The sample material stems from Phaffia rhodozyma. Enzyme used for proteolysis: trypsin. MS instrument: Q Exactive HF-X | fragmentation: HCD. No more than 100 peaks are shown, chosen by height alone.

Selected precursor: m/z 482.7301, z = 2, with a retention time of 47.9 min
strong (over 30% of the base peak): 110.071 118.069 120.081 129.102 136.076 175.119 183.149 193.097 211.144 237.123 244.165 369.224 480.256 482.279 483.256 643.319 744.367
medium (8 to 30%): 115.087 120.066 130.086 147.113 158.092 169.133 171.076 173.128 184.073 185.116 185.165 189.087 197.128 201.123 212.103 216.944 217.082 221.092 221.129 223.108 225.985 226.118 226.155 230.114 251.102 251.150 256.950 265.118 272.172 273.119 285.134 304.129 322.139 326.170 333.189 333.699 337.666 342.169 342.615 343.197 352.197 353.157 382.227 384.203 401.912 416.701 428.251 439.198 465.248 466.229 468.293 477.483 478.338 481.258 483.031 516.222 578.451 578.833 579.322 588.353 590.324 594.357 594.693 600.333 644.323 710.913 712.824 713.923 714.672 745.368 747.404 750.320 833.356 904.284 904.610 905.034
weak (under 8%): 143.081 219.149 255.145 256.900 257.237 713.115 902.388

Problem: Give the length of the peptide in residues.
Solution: Number of residues: 8.

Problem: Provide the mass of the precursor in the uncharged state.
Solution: By the relation M = (m/z − 1.00728) × 2, M is 963.446 Da.

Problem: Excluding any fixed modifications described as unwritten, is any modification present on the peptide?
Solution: No modifications to list.

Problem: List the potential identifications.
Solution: {"GYTYFTGR": "99%"}

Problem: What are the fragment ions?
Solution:
immonium F 120.08
immonium Y 136.08
y1-NH3 158.09
y1 175.12
a2 193.10
b2 221.09
b3-H2O 304.13
b3 322.14
y3 333.19
y4 480.26
y4 M+1 481.26
y5 643.32
y5 M+1 644.32
y6 744.37
y6 M+1 745.37

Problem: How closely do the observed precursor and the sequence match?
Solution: The calculated value is m/z 482.7298, and the resulting error is +0.6 ppm.

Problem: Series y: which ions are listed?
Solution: y1, y3, y4, y5 and y6.

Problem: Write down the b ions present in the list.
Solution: b2 and b3.

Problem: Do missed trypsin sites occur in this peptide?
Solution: No.